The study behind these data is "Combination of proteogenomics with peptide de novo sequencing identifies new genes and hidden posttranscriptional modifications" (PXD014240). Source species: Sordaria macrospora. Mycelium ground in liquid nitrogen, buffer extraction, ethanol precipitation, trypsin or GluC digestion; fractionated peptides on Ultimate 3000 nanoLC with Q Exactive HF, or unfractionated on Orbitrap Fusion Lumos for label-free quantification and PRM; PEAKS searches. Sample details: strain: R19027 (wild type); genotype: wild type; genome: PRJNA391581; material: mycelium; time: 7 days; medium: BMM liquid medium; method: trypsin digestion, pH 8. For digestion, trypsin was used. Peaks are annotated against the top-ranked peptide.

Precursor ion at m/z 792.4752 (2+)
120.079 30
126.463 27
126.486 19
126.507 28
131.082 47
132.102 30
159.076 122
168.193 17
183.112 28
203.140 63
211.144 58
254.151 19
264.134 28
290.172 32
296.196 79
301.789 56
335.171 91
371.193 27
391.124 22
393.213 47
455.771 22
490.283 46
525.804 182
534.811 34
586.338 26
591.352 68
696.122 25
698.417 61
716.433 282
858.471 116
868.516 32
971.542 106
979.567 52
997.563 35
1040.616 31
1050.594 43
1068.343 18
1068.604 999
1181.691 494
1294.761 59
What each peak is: 132.102: y1 +L | 203.140: y2 +A | 290.172: y3 +S | 868.516: y9 | 211.144: b2 +IP | 716.433: b7 | 997.563: b10 +PPS | 1068.604: b11 +A | 1181.691: b12 +L | 1294.761: b13 +L | 698.417: b7-H2O | 979.567: b10-H2O | 1050.594: b11-H2O | 1040.616: a11 | 131.082: SA-CO internal | 159.076: SA internal | 393.213: PPPT internal
Rank 1: IPLPPPTPPSALLSAL, confident
Modifications: none
Molecular formula: C76H126N16O20
Calculated monoisotopic mass: 1582.9334 Da
Intensity explained: 69%
Protein: DUF7053 domain-containing protein (SMACR_08564, A0A8S8ZQK7)
Measured neutral mass: 1582.936 Da
Specificity: one end was not made by the enzyme
Order not fixed by the main ion series: I1-P2, L3-T7, P8-S10